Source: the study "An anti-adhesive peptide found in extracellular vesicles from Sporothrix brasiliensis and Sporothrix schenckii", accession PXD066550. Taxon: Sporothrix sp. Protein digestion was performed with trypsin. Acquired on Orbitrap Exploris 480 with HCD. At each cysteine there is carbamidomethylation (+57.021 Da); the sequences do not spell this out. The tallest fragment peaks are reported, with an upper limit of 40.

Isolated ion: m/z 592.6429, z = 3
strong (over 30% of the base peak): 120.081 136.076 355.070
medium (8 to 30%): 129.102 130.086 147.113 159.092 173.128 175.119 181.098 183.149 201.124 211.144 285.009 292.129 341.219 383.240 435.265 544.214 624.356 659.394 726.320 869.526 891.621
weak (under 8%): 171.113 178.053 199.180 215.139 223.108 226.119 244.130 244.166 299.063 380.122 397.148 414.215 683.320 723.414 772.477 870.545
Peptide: [+43.0058]-HSEFISYPIYLHVK - 0.90
Modified residues: carbamylation on the N-terminus
Elemental formula: C85H122N20O22
Calculated mass: 1774.9043 Da
Error: +1.5 ppm
Backbone bonds with an ion: 7 of 13
Precursor neutral mass: 1774.907 Da
Residues the ladder does not order: H1-E3, I5-Y7, Y10-L11, H12-V13
Labelled peaks:
- 120.081: immonium F
- 129.102: y(1)-H2O
- 130.086: y(1)-NH3
- 136.076: immonium Y
- 147.113: y(1)
- 173.128: int IS-CO
- 183.149: int PI-CO
- 201.124: int IS
- 211.144: int PI
- 383.240: y(3)
- 397.148: b(3)
- 414.215: int YLH
- 435.265: y(7)^2
- 544.214: b(4)
- 659.394: y(5)
- 723.414: int PIYLHV
- 726.320: b(6)-H2O
- 772.477: y(6)
- 869.526: y(7)